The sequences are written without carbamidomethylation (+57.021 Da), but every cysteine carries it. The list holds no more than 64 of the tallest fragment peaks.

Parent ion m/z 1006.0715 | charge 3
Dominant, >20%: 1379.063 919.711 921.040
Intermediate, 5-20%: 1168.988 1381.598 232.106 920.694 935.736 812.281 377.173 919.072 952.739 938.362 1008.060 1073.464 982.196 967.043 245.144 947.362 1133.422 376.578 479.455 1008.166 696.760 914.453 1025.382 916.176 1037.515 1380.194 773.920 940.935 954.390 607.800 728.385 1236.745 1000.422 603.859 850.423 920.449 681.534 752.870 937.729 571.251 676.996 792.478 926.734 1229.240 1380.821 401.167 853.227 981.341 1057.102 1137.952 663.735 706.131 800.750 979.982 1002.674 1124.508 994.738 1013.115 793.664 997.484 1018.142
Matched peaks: 377.17 = y3, 571.25 = y5, 1168.99 = y20^2+, 1379.06 = y23^2+, 952.74 = y24^3+, 1000.42 = prec-17^3+
Matches:
1. CVPCYDNTFANTCAECQQLIGHDSR (confidence 30%)

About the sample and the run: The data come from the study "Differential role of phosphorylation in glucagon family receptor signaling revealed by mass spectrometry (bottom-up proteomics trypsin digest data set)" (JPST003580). The biological material was derived from Homo sapiens. Sample conditions: strain: FreeStyle 293-F; material: cells; treatment: vehicle (DMSO); time: 10 min. Cleavage enzyme: trypsin.